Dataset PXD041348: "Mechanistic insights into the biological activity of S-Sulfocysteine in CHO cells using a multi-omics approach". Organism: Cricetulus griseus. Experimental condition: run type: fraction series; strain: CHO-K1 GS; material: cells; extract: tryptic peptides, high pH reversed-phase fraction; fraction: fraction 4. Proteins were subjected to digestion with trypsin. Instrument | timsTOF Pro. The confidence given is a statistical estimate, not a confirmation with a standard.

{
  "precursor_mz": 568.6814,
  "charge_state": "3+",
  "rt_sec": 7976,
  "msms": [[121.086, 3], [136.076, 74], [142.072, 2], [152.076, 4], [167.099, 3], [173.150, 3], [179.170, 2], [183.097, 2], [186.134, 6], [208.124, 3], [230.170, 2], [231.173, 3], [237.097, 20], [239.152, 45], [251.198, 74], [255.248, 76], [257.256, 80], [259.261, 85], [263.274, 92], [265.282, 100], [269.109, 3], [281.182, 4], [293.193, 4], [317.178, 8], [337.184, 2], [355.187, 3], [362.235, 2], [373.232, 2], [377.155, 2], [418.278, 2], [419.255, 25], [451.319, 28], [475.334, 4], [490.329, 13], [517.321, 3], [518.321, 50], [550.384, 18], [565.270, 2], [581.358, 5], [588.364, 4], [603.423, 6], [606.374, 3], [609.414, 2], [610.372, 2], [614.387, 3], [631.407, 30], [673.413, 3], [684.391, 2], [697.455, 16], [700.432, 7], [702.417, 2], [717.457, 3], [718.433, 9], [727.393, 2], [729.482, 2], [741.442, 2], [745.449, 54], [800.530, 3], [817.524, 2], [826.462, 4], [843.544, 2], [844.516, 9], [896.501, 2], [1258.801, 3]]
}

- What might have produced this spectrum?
  (tmtpro)-NVLNVYFVK(tmtpro)
P(correct): 0.99

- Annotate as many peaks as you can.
  136.076 [immonium Y], 419.255 [b_1], 451.319 [y_1], 490.329 [a_2], 518.321 [b_2], 550.384 [y_2], 614.387 [b_3-NH3], 631.407 [b_3], 697.455 [y_3], 717.457 [a_4], 745.449 [b_4], 844.516 [b_5]

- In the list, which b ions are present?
  b1, b2, b3, b4 and b5.

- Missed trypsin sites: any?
  Count: 0.